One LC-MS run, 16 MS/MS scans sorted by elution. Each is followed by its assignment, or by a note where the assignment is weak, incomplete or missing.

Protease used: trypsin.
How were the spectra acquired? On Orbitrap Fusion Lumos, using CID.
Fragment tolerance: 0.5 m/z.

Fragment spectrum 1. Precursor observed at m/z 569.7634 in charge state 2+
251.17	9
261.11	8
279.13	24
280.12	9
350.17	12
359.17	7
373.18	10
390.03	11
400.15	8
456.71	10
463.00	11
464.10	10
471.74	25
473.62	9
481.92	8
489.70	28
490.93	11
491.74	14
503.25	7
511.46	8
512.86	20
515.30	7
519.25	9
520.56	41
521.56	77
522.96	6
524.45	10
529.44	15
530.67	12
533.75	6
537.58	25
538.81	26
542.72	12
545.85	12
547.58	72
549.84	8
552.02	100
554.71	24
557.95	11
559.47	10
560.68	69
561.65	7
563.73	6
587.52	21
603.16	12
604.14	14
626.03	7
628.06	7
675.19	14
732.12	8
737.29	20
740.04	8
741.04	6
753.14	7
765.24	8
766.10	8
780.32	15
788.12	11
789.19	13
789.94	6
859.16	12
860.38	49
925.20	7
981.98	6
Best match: YDANANVENK isolated at M+1 (0.85) or YDANAN(+0.98)VENK (0.15)
A deamidated peptide is hard to tell from a heavier isotope of the unmodified one.
Molecular formula: C47H72N14O19 | Intensity explained: 19% | Backbone bonds with an ion: 4 of 9
Explained peaks (first sequence): {"a2": 251.17, "y2 or b2-18": 261.11, "b2": 279.13, "b3": 350.17, "y3-17": 373.18, "y3": 390.03, "prec-18^2": 560.68, "y5": 603.16, "b8-17": 860.38}

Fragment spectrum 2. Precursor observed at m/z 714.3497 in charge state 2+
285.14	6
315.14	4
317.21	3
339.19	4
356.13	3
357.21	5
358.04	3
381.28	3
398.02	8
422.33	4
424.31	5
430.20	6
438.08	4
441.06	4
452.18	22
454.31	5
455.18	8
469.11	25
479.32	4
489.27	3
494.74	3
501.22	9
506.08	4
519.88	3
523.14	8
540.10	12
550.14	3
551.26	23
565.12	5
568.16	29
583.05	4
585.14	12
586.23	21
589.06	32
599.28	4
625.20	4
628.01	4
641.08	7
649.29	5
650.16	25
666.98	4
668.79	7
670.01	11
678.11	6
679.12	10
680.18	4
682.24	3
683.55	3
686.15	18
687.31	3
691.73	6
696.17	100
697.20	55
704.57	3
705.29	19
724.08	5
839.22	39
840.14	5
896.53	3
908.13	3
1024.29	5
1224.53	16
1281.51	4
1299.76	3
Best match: RVYTFGN(+0.98)GQAEGK (0.98)
Molecular formula: C62H94N18O21 | Intensity explained: 26% | Backbone bonds with an ion: 5 of 12
Explained peaks: {"y3-18": 315.14, "y6": 589.06, "b5-18": 649.29, "b5-17": 650.16, "y7-18": 686.15, "y7-18+i": 687.31, "prec-18^2": 705.29, "b7": 839.22, "b7+i": 840.14, "y9": 908.13, "b9": 1024.29, "b11": 1224.53, "b12": 1281.51}

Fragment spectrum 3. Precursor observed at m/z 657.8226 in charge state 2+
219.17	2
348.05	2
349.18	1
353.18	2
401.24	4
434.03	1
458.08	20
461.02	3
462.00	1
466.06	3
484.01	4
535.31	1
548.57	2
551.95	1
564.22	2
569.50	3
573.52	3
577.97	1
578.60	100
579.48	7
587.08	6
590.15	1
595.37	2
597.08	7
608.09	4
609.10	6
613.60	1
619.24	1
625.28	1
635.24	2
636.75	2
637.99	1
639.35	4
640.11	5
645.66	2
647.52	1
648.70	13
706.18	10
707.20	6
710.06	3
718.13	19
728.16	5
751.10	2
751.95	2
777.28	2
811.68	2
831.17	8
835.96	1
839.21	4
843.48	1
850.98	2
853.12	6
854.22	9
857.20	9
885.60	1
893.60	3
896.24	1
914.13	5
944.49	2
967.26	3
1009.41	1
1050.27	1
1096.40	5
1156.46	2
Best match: FAELFGNTEGTK isolated at M+1 (0.75)
Explained peaks: {"b3": 348.05, "b4": 461.02, "b5": 608.09, "y7": 706.18, "y7+i": 707.20, "y8": 853.12}

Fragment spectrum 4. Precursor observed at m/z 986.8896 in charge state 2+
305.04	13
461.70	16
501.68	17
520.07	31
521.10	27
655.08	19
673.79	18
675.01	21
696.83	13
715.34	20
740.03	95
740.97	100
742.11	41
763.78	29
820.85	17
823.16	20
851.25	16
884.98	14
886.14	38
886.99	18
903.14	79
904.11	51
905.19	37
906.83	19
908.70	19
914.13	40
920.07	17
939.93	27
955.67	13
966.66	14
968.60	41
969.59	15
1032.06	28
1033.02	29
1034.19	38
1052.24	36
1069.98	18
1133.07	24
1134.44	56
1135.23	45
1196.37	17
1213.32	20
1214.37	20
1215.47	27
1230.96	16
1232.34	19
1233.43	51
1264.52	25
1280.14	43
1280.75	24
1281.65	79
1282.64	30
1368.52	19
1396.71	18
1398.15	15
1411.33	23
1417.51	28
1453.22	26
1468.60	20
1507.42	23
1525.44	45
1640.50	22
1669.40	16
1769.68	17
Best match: SGGMDGGEFTEYGYTDER isolated at M+2 (0.80)
Explained peaks: {"y4": 520.07, "y6": 740.03, "y7-17": 886.14, "y7-17+i": 886.99, "y7": 903.14, "y7+i": 904.11, "y16^2": 914.13, "y8": 1032.06, "y9": 1133.07, "b12-18": 1213.32, "y10": 1280.14, "y15": 1769.68}

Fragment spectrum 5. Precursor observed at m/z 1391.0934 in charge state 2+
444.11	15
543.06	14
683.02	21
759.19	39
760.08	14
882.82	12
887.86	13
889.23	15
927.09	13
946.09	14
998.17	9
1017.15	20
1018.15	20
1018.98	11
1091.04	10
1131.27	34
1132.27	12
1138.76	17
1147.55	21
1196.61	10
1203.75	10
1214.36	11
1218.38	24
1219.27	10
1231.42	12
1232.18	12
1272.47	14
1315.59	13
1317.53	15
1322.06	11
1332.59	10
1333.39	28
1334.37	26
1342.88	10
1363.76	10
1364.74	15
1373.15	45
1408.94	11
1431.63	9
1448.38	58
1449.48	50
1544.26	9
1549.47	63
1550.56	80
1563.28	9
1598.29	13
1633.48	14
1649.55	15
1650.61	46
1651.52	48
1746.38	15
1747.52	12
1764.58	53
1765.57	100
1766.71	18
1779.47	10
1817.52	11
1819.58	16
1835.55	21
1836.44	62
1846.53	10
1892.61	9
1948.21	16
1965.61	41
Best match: EEVEITDEANTTDDSNEESEVEAPK isolated at M+1 (0.99)
Molecular formula: C111H174N28O55 | Intensity explained: 47% | Backbone bonds with an ion: 14 of 24
Explained peaks: {"y4": 444.11, "y5": 543.06, "y7": 759.19, "y7+i": 760.08, "y16^2": 882.82, "b9-18": 998.17, "y20^2": 1091.04, "y10": 1131.27, "y10+i": 1132.27, "y21^2": 1147.55, "b11-17": 1214.36, "y11": 1218.38, "y11+i": 1219.27, "b11": 1231.42, "y12": 1333.39, "y12+i": 1334.37, "y13": 1448.38, "y13+i": 1449.48, "y14": 1549.47, "y15-17": 1633.48, "b15": 1649.55, "y15": 1650.61, "y15+i": 1651.52, "y16": 1764.58, "y17": 1835.55, "b17": 1892.61}

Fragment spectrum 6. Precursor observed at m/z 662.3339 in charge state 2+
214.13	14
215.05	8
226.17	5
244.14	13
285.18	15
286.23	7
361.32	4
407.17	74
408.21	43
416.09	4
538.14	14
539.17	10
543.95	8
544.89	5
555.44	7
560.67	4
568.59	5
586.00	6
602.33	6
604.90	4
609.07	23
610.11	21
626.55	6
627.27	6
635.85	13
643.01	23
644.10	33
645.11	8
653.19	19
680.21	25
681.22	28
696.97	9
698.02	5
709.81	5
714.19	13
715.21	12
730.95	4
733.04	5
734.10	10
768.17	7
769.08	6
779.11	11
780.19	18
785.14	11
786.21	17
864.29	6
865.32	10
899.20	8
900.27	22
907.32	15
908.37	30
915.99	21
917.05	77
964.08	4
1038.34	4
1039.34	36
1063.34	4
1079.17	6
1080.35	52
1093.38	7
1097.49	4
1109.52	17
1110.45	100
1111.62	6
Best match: NVAMQ(+0.98)VAAMYPK (0.50) or NVAMQVAAMYPK isolated at M+1 (0.35)
A deamidated peptide is hard to tell from a heavier isotope of the unmodified one.
Explained peaks (first sequence): {"b2": 214.13, "y2": 244.14, "b3": 285.18, "y3": 407.17, "b4": 416.09, "y4": 538.14, "y5": 609.07, "b6-17": 627.27, "b6": 644.10, "b6+i": 645.11, "prec-18^2": 653.19, "y6": 680.21, "b8-18": 768.17, "b8": 786.21, "b9-18": 899.20, "b9-17": 900.27, "y8": 908.37, "y9": 1039.34, "b10-17": 1063.34, "b10": 1080.35, "y10-17": 1093.38, "y10": 1110.45, "y10+i": 1111.62}

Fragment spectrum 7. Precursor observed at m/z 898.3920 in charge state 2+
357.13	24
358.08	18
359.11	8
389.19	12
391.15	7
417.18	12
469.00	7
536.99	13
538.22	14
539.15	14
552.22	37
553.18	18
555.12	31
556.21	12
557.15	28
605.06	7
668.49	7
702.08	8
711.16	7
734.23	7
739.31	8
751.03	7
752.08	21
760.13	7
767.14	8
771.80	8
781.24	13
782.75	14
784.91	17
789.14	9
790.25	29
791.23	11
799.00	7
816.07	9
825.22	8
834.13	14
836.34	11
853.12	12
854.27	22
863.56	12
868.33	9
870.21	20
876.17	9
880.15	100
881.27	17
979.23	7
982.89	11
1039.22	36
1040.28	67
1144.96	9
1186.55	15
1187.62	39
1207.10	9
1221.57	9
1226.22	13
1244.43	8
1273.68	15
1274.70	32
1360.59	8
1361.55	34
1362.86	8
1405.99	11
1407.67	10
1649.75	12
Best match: SESMSSFGDDTVYLEK isolated at M+1 (0.99)
Molecular formula: C76H115N17O31S | Intensity explained: 16% | Backbone bonds with an ion: 7 of 15
Explained peaks: {"y3": 389.19, "b4-18": 417.18, "y4": 552.22, "y6-18": 734.23, "b7-17": 739.31, "y15^2": 854.27, "y9": 1039.22, "y10": 1186.55, "y11": 1273.68, "y12": 1360.59}

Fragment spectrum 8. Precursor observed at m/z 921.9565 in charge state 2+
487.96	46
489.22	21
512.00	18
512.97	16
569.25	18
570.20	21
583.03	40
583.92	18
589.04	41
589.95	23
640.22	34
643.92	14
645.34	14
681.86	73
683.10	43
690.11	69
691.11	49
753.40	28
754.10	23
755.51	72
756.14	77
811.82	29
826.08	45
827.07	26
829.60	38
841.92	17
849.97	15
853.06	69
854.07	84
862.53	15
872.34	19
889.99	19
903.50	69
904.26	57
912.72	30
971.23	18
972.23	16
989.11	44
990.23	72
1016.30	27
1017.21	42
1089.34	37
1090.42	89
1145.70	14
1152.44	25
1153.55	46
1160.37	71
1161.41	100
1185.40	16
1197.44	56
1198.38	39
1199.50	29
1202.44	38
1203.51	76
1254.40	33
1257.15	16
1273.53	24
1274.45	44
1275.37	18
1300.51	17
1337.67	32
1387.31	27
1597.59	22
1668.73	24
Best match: AAELALADAYYTTNQAR isolated at M+1 (0.95)
Molecular formula: C80H124N22O28 | Intensity explained: 22% | Backbone bonds with an ion: 7 of 16
Explained peaks: {"y4": 487.96, "b6": 569.25, "y5": 589.04, "b7": 640.22, "y6": 690.11, "b9": 826.08, "b9+i": 827.07, "y7": 853.06, "b10-18": 971.23, "b10": 989.11, "y8": 1016.30, "b11": 1152.44, "y10": 1202.44, "y11": 1273.53}

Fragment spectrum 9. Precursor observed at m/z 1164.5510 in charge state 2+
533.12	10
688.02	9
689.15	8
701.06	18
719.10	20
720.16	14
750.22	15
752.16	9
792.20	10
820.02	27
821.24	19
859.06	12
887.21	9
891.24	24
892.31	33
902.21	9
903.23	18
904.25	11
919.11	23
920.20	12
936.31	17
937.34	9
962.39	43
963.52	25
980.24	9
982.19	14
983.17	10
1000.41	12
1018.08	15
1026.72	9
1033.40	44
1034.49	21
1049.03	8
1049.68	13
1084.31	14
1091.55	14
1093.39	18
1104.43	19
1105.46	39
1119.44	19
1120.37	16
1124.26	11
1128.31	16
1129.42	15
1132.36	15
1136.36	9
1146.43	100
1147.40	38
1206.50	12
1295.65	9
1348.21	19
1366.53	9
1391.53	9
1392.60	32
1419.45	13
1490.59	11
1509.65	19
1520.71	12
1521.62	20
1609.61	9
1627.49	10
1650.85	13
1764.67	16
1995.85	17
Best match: SYVDVN(+0.98)EEGTEAAAATGESISVK (0.90)
Molecular formula: C97H154N24O42 | Intensity explained: 29% | Backbone bonds with an ion: 10 of 22 | Taxon: Mus musculus
Explained peaks: {"y5": 533.12, "y7": 719.10, "y9": 891.24, "b8-18": 919.11, "y10": 962.39, "y10+i": 963.52, "y11": 1033.40, "y11+i": 1034.49, "y12": 1104.43, "b13": 1366.53, "y15": 1391.53, "b14-18": 1419.45, "b15-18": 1490.59, "y16": 1520.71, "b16": 1609.61, "y18": 1764.67, "b20": 1995.85}

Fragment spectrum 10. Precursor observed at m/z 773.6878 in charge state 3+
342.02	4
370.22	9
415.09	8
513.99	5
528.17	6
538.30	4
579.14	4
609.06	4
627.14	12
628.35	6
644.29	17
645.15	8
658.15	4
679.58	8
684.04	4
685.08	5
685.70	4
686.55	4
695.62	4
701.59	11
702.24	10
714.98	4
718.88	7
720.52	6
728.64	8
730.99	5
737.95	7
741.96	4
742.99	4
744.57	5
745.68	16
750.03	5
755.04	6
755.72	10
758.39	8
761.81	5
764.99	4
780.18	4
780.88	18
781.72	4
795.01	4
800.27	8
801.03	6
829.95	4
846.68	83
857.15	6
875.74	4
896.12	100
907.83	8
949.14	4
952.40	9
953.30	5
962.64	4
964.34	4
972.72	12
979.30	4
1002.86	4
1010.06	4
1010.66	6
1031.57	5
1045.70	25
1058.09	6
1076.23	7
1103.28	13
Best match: IDADIVMASDPDADRVGMAC(+125.05)K isolated at M+1 (0.99)
Molecular formula: C95H156N26O35S3 | Intensity explained: 56% | Backbone bonds with an ion: 11 of 20
Explained peaks: {"b4": 415.09, "b5": 528.17, "b6": 627.14, "y11^2": 644.29, "y12^2": 701.59, "y13^2": 745.68, "b7": 758.39, "y14^2": 780.88, "y15^2": 846.68, "y16^2": 896.12, "y17^2": 952.40, "b19^2": 972.72, "y18^2": 1010.06, "y19^2": 1045.70, "y20^2": 1103.28}

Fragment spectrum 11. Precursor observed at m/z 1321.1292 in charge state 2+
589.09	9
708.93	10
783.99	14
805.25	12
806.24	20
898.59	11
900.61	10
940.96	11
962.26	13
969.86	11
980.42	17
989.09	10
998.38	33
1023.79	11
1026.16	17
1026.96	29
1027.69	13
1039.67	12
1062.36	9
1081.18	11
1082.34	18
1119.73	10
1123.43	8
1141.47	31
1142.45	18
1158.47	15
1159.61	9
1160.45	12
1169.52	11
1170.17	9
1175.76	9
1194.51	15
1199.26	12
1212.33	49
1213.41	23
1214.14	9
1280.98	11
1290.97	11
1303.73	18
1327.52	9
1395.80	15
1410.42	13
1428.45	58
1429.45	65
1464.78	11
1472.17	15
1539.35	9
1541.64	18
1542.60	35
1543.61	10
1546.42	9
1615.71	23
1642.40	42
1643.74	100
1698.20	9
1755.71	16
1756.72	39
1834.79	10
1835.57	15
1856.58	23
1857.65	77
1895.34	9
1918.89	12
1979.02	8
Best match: TDVSGQPVTLTLTDADGYTNEVTDK isolated at M+1 (0.98)
Molecular formula: C111H178N28O46 | Intensity explained: 46% | Backbone bonds with an ion: 12 of 24
Explained peaks: {"b8": 783.99, "y7": 806.24, "b10-18": 980.42, "b10": 998.38, "y9": 1026.16, "y19^2": 1026.96, "b11-17": 1082.34, "y21^2": 1119.73, "y10-18": 1123.43, "y10": 1141.47, "y10+i": 1142.45, "b12-18 or y11-18": 1194.51, "y11": 1212.33, "y11+i": 1213.41, "y12": 1327.52, "y13-18 or b14-18": 1410.42, "y13": 1428.45, "y13+i": 1429.45, "y14": 1541.64, "y15": 1642.40, "y16": 1755.71, "b18": 1834.79, "y17": 1856.58, "b19-17": 1918.89}

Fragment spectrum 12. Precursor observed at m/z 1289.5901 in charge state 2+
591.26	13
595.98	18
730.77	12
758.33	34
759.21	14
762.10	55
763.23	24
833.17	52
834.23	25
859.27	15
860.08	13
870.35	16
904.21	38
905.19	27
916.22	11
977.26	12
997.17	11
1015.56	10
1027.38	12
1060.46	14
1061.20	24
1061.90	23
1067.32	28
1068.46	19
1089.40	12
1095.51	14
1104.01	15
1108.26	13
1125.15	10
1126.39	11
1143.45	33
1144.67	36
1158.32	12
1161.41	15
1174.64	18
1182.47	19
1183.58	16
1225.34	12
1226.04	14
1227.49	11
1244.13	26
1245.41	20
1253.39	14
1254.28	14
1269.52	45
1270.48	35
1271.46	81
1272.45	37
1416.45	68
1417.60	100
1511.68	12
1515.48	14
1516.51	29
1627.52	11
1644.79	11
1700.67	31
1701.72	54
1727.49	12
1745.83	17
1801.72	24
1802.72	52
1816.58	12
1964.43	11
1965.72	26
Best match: EGLAQNYTGQVFSDYAAGNLDTDK isolated at M+1 (0.45) or EGLAQNYTGQ(+0.98)VFSDYAAGNLDTDK (0.40) or EGLAQNYTGQVFSDYAAGN(+0.98)LDTDK (0.15)
A deamidated peptide is hard to tell from a heavier isotope of the unmodified one.
Explained peaks (first sequence): {"y5": 591.26, "b6-17": 595.98, "y14^2 or b7-18": 758.33, "y7": 762.10, "y7+i": 763.23, "y8": 833.17, "y8+i": 834.23, "b8-18": 859.27, "y9": 904.21, "y9+i": 905.19, "b9-18": 916.22, "y10": 1067.32, "y10+i": 1068.46, "y20^2": 1104.01, "b11-18": 1143.45, "b11": 1161.41, "y11": 1182.47, "y11+i": 1183.58, "y12": 1269.52, "y12+i": 1270.48, "y13": 1416.45, "y14": 1515.48, "y16": 1700.67, "b16-17": 1727.49, "y17": 1801.72}

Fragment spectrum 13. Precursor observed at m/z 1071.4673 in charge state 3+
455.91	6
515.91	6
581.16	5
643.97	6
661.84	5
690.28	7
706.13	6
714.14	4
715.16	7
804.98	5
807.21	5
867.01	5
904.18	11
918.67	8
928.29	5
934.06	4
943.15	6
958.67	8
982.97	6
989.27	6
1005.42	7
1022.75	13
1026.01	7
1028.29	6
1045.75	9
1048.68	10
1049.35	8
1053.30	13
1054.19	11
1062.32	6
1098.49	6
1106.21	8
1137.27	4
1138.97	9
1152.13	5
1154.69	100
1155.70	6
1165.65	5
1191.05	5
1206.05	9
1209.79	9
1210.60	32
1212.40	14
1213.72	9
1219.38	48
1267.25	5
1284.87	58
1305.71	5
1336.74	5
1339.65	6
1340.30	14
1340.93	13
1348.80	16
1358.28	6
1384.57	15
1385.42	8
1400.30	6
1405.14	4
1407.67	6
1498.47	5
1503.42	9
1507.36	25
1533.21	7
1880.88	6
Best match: VVDMAQMEPGVVHAEDYQYMC(+125.05)SEAGQAK isolated at M+1 (0.99)
Molecular formula: C136H207N35O47S4 | Intensity explained: 51% | Backbone bonds with an ion: 13 of 27
Explained peaks: {"y7": 690.28, "b8": 904.18, "y9": 1049.35, "b20-17^2 or b20-18^2": 1138.97, "y20^2": 1154.69, "y21-18^2": 1209.79, "y10": 1212.40, "y21^2": 1219.38, "y22^2": 1284.87, "y11": 1340.30, "y23^2": 1348.80, "y24^2": 1384.57, "b24^2": 1405.14, "y12": 1503.42, "y26^2": 1507.36, "b27^2": 1533.21}

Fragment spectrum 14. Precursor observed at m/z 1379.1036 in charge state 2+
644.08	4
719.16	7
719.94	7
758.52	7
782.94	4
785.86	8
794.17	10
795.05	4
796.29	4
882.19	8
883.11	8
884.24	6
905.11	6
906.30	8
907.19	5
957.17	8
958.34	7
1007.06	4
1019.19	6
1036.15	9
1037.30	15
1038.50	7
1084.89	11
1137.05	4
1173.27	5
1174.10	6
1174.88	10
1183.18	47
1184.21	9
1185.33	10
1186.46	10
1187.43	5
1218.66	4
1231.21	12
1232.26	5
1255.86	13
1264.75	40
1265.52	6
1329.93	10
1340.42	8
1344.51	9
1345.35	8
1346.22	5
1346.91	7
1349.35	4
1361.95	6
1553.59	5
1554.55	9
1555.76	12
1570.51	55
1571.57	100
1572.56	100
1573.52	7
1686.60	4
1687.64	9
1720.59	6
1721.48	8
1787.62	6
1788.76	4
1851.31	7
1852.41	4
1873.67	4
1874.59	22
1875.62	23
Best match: VEYPVMYSTDPEN(+0.98)GHMFNC(+125.05)IQR isolated at M+1 (0.55) or VEYPVMYSTDPENGHMFN(+0.98)C(+125.05)IQR isolated at M+1 (0.30) or VEYPVMYSTDPENGHMFNC(+125.05)IQ(+0.98)R isolated at M+1 (0.10)
Taxon: Mus musculus
Explained peaks (first sequence): {"y4": 644.08, "b6": 719.16, "b7": 882.19, "y6": 905.11, "y7": 1036.15, "y17^2": 1084.89, "y8": 1173.27, "y19^2": 1183.18, "b10": 1185.33, "y20^2": 1264.75, "y12-18": 1553.59, "y12-17": 1554.55, "y12": 1571.57, "y12+i": 1572.56, "y13": 1686.60, "b15": 1720.59, "y14": 1787.62, "y14+i": 1788.76, "y15": 1874.59, "y15+i": 1875.62}

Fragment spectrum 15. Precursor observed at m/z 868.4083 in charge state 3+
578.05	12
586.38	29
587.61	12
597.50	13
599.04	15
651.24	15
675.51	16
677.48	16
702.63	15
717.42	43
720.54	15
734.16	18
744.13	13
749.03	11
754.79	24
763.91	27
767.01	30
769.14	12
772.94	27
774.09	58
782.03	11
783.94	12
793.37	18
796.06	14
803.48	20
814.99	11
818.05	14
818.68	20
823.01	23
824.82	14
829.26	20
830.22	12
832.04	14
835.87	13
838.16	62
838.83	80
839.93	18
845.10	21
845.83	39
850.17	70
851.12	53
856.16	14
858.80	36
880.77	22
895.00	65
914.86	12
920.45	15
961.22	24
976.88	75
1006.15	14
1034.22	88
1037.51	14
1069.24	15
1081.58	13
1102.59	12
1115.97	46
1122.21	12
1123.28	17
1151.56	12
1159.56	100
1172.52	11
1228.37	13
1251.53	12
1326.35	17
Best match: GC(+125.05)SYDYIEIFDGPHHSSPLIAR isolated at M+1 (0.99)
Molecular formula: C117H168N30O36S | Intensity explained: 38% | Backbone bonds with an ion: 10 of 21 | Taxon: Mus musculus
Explained peaks: {"y11^2": 586.38, "b5": 651.24, "y13^2": 717.42, "y14^2": 774.09, "b13^2": 793.37, "y15^2": 838.83, "y16^2": 895.00, "y17^2": 976.88, "y18^2": 1034.22, "y19^2": 1115.97, "b9-18": 1151.56, "y20^2": 1159.56}

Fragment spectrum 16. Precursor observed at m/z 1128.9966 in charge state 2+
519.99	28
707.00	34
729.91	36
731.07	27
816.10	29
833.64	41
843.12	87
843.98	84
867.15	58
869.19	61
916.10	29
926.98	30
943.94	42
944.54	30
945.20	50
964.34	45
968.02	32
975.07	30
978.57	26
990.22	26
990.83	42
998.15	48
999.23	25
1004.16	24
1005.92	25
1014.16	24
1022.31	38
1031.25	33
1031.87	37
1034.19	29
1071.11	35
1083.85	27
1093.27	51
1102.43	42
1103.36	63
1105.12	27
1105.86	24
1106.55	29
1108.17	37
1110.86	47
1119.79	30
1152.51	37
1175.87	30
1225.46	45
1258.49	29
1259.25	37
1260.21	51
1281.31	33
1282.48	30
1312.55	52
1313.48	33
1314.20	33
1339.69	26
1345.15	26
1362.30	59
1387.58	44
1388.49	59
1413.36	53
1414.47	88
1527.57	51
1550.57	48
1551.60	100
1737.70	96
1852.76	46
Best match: SDREELITSVQEYWDEQE isolated at M+1 (0.60) or SDREELITSVQ(+0.98)EYWDEQE (0.35)
A deamidated peptide is hard to tell from a heavier isotope of the unmodified one.
Explained peaks (first sequence): {"y4": 519.99, "b7": 843.12, "y6": 869.19, "b8": 944.54, "y7": 998.15, "y7+i": 999.23, "b9-17": 1014.16, "b9": 1031.25, "prec-18^2": 1119.79, "y9": 1225.46, "b11": 1258.49, "y10": 1312.55, "y10+i": 1313.48, "b12": 1387.58, "y11": 1413.36, "b13": 1550.57}